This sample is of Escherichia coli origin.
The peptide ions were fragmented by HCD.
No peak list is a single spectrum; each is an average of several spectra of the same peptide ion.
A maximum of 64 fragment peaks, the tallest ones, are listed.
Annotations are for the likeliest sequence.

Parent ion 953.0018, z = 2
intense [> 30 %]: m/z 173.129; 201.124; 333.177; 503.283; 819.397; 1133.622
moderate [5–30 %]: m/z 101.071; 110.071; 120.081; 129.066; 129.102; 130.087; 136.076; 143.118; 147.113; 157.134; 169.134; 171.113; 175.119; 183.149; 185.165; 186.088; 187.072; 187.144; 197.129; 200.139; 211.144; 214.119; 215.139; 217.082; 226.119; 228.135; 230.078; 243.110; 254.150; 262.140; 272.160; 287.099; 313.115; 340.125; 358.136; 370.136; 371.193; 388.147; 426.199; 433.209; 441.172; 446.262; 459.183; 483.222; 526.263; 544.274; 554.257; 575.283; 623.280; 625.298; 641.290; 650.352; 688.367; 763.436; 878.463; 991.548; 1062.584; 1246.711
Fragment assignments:
  101.07 internal AG-CO
  120.08 imm(F)
  129.07 internal AG
  129.10 y1-H2O
  130.09 y1-NH3
  143.12 internal GI-CO
  147.11 y1
  171.11 internal GI
  173.13 a2
  186.09 internal AGG
  187.07 internal AD
  187.14 internal TL-CO
  197.13 internal TL-H2O
  201.12 b2
  215.14 internal TL
  217.08 internal DT
  230.08 internal GGD
  243.11 internal AGGG
  254.15 b3-H2O
  262.14 y2
  272.16 b3
  287.10 internal GGGD
  333.18 y3
  371.19 internal AAID
  433.21 internal DLFG
  446.26 y4
  503.28 y5
  641.29 b8-H2O
  650.35 y6
  763.44 y7
  878.46 y8
  991.55 y9
  1062.58 y10
  1133.62 y11
  1246.71 y12
Best match: SIAGGGDTLAAIDLFGIADK 98%
Calculated mass: 1903.9891 Da
Share of listed intensity explained: 70%
Protein: Phosphoglycerate kinase (pgk, P0A799)
Position in protein: 336-355
Organism: Escherichia coli
Order taken from the database: S1-I2, G4-T8